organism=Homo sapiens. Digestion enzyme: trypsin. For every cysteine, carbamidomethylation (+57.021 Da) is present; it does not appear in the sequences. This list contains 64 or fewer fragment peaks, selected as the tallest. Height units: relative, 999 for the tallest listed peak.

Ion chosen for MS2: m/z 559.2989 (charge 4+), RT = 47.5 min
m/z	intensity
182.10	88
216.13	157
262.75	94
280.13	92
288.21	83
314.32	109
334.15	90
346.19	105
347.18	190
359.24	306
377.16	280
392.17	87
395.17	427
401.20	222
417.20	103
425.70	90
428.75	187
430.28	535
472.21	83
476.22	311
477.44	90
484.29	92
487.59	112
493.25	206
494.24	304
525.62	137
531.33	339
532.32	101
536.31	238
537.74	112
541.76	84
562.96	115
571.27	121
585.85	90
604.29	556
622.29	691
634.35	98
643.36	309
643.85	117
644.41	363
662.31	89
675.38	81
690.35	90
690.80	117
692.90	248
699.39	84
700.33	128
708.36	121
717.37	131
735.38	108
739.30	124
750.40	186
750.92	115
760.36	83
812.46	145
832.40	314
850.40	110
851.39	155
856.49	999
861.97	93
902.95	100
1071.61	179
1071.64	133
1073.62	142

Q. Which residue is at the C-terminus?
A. Arginine [R].

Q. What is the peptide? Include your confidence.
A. EQHVQIDVDVSKPDLTAALR
Confidence: 99%

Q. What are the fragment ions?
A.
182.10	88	?
216.13	157	?
262.75	94	?
280.13	92	?
288.21	83	y2
314.32	109	?
334.15	90	?
346.19	105	?
347.18	190	?
359.24	306	y3
377.16	280	b3-H2O
392.17	87	?
395.17	427	b3
401.20	222	?
417.20	103	b7-NH3^2
425.70	90	b7^2
428.75	187	y8^2
430.28	535	y4
472.21	83	?
476.22	311	b4-H2O
477.44	90	?
484.29	92	?
487.59	112	?
493.25	206	?
494.24	304	b4
525.62	137	?
531.33	339	y5
532.32	101	?
536.31	238	y10^2
537.74	112	?
541.76	84	?
562.96	115	?
571.27	121	?
585.85	90	y11^2
604.29	556	b5-H2O
622.29	691	b5
634.35	98	y12-H2O^2
643.36	309	y12^2
643.85	117	?
644.41	363	y6
662.31	89	?
675.38	81	?
690.35	90	?
690.80	117	?
692.90	248	y13^2
699.39	84	?
700.33	128	?
708.36	121	?
717.37	131	b6-H2O
735.38	108	b6
739.30	124	?
750.40	186	y14^2
750.92	115	?
760.36	83	?
812.46	145	?
832.40	314	b7-H2O
850.40	110	b7
851.39	155	?
856.49	999	y8
861.97	93	y16-H2O^2
902.95	100	b16^2
1071.61	179	y10
1071.64	133	?
1073.62	142	?